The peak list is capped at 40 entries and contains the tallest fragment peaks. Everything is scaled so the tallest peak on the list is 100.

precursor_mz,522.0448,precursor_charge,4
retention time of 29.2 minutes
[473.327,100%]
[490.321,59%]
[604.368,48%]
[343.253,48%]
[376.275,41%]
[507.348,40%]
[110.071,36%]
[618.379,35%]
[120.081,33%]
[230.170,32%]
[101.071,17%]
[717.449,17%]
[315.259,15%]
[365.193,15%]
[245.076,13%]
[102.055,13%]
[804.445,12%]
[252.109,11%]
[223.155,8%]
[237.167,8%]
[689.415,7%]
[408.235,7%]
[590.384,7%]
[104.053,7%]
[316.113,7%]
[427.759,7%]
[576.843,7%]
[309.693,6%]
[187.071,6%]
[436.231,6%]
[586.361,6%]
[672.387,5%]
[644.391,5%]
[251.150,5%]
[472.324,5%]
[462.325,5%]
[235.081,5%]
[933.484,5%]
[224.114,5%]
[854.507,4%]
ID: (+229.16)-IFQADEALNHIMPK(+229.16)
Confidence: 0.99
Modifications: a TMT 6/10/11-plex tag on the N-terminus and a TMT 6/10/11-plex tag on K14 | Molecular formula: C89[13C]8H155N21[15N]2O25S | Calculated mass: 2084.1494 Da | Error: +0.3 ppm | Bond coverage: 11 of 13 | Observed mass: 2084.150 Da | Order taken from the database: A7-N9
Ion assignments:
101.071  Imm-Q
102.055  Imm-E
104.053  Imm-M
110.071  Imm-H
120.081  Imm-F
187.071  internal AD
223.155  internal HI-CO
224.114  internal NH-CO
230.170  cleaved tag
237.167  y2++
245.076  internal DE
251.150  internal HI
252.109  internal NH
315.259  a1
316.113  internal ADE
343.253  b1
365.193  internal LNH
376.275  y1
427.759  y5++
436.231  internal ALNH
462.325  a2
473.327  y2
490.321  b2
576.843  y8++
586.361  y3-H2O
590.384  a3
604.368  y3
618.379  b3
672.387  b4-NH3
689.415  b4
717.449  y4
804.445  b5
854.507  y5
933.484  b6

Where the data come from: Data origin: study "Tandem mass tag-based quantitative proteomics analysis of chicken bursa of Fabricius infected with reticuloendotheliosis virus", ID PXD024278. The sample is from Gallus gallus. Conditions of this sample: strain: specific-pathogen-free chicken; material: bursa of Fabricius; fraction: 8. Cleaved with trypsin. How were the spectra acquired? On Q Exactive Plus, using HCD.